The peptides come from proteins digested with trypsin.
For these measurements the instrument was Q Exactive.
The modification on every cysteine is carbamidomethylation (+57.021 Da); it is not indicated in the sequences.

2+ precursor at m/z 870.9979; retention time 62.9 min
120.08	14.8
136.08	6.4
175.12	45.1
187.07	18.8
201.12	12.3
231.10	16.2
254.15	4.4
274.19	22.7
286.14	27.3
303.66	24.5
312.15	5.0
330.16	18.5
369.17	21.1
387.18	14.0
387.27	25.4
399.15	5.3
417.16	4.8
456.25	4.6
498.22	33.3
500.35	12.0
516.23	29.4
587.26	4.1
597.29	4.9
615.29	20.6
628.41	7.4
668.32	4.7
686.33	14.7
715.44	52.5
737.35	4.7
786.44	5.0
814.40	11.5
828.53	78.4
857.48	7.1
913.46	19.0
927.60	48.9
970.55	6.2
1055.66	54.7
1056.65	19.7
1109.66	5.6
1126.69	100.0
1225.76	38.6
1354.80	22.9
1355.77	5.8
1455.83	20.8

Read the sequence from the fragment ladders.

The precursor appears at m/z 870.9979 with charge 2+; its neutral mass is 1739.981 Da.

y ladder, read from the C-terminal end, beginning with water plus a proton (19.018):
y1 175.12: +156.10 = R
y2 274.19: +99.07 = V
y3 387.27: +113.08 = L/I
y4 500.35: +113.08 = L/I
y5 628.41: +128.06 = Q
y6 715.44: +87.03 = S
y7 828.53: +113.09 = L/I
y8 927.60: +99.07 = V
y9 1055.66: +128.06 = Q
y10 1126.69: +71.03 = A
y11 1225.76: +99.07 = V
y12 1354.80: +129.04 = E
y13 1455.83: +101.03 = T
Step from the last y ion to MH+: 285.16 = possibly E + R, or V + W

From the N-terminus, the b series, with one proton (1.007) as its origin:
b? 187.07: +186.06 = possibly W, or A + D, or E + G
b? 286.14: +99.07 = V
b? 387.18: +101.04 = T
b? 516.23: +129.05 = E
b? 615.29: +99.06 = V
b? 686.33: +71.04 = A
b? 814.40: +128.07 = Q
b? 913.46: +99.06 = V

That gives (186.06 Da)VTEVAQVLSQLLVR; these steps do not settle the rest. Leu and Ile weigh the same, so both are written L.

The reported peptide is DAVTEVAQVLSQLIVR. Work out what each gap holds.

Gap 186.06 -> DA (186.064)
Its calculated mass is 1739.978 Da, and the precursor gives 1739.981.

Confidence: 99%
Annotation: y10 1126.69, y7 828.53, y9 1055.66, y6 715.44, y8 927.60, y1 175.12, y11 1225.76, b5-H2O 498.22, b5 516.23, b3 286.14, y3 387.27, y12 1354.80, y2 274.19, b4-H2O 369.17, y13 1455.83, b6 615.29, b9 913.46, b2 187.07, int VTE 330.16, int TE 231.10, b7 686.33, b4 387.18, int VT 201.12, y4 500.35, b8 814.40, y5 628.41, y10-NH3 1109.66, int VTE-H2O 312.15, b6-H2O 597.29, b7-H2O 668.32